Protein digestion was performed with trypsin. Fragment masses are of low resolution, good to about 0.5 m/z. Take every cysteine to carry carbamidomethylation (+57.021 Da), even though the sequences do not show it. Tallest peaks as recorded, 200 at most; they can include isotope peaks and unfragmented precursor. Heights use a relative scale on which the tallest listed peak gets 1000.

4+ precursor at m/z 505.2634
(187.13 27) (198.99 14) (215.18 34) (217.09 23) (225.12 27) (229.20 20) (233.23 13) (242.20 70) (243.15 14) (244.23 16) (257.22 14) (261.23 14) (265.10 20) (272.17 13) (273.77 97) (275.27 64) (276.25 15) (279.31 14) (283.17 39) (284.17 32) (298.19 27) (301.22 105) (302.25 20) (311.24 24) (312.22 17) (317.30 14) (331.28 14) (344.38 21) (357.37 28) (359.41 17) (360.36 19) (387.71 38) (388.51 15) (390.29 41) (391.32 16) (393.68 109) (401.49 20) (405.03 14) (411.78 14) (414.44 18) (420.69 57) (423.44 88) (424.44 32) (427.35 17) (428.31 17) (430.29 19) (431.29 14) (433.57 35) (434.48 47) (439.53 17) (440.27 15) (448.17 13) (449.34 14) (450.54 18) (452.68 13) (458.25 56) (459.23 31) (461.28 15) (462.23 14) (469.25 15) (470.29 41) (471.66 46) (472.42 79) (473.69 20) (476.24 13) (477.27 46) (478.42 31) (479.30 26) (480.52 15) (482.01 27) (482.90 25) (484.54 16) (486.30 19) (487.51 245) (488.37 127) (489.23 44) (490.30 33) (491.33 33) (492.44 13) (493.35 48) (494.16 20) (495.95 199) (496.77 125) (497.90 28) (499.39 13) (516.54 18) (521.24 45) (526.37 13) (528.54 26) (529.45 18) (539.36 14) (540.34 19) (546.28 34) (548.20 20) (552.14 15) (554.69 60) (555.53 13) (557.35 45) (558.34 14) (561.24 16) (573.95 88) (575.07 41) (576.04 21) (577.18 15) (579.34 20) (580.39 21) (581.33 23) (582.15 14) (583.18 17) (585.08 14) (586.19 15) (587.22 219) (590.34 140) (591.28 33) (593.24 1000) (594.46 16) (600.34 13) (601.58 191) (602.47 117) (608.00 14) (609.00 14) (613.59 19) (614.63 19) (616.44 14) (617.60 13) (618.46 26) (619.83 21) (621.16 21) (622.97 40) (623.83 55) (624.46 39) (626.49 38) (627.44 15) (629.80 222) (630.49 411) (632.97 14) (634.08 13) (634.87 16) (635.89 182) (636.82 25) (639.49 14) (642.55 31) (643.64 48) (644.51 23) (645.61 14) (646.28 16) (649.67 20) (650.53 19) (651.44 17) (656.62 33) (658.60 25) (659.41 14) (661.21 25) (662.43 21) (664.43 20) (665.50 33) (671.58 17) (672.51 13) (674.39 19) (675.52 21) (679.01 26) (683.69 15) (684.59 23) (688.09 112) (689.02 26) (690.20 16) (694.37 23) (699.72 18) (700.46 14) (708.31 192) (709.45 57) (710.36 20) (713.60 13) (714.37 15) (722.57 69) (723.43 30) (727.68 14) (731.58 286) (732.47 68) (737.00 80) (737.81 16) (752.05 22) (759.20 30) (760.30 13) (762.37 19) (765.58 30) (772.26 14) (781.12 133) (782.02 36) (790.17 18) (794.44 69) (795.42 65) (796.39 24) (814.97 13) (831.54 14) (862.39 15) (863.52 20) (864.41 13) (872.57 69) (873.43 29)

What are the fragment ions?
593.24 y16+++ | 630.49 y11++ | 731.58 y13++ | 635.89 y17+++ | 781.12 y14++ | 688.09 y12++ | 273.77 y5++ | 573.95 y10++ | 242.20 b2+ | 275.27 y2+ | 458.25 b4+ | 557.35 b5+ | 390.29 y3+ | 546.28 y5+ | 558.34 b5+ isotope

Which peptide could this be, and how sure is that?
IQDTVSDLDKELDGVDKK [firm]

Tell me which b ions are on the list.
b2, b4 and b5.

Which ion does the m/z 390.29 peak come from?
The signal at m/z 390.29 corresponds to y3+, namely the last 3 residues (DKK), charge 1+.

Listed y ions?
y2, y3, y5, y10, y11, y12, y13, y14, y16 and y17.

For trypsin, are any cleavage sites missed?
Cleavage was missed after K10 and K17, for a total of 2.